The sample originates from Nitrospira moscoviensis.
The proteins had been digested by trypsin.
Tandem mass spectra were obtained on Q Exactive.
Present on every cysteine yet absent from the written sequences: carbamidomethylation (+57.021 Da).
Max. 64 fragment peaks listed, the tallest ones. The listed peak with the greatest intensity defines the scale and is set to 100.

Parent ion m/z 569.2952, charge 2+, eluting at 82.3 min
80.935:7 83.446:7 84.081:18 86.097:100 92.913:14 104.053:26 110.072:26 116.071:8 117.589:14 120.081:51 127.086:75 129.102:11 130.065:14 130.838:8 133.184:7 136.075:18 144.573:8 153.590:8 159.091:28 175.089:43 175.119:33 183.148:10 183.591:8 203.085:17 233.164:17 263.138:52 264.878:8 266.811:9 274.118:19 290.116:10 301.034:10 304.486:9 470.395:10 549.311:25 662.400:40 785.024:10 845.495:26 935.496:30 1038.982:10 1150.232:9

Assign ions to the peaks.
175.119 (y1 +R), 549.311 (y4 +QFV), 662.400 (y5 +L), 935.496 (y7 +SW), 203.085 (b2 +AM), 290.116 (b3 +S), 175.089 (a2), 274.118 (int(SW)), 86.097 (immonium L/I), 104.053 (immonium M), 120.081 (immonium F), 159.091 (immonium W)

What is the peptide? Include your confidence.
* AMSWLQFVR (99%)

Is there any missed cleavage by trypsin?
Count: 0.